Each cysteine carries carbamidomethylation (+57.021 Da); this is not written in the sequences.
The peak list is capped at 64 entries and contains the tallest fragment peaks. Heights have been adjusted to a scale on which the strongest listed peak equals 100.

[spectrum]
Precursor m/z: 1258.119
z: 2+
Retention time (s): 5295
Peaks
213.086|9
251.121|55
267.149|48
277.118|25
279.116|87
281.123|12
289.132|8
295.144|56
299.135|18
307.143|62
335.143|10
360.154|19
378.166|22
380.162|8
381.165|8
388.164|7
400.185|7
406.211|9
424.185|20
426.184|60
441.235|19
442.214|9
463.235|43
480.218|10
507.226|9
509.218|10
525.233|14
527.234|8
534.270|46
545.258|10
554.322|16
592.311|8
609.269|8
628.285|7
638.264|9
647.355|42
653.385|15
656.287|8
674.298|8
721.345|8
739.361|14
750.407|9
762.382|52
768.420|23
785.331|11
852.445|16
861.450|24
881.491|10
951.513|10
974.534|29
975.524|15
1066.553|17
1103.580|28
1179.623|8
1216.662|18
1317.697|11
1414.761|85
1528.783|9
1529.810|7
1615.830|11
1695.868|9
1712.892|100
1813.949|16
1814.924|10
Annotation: no ion series assigned
Leading candidate: unknown
Precursor neutral mass: 2514.223 Da

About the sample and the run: Sample source (organism): Hyphomicrobium sp. MC8b. Digestion: trypsin. Instrument = Q Exactive HF.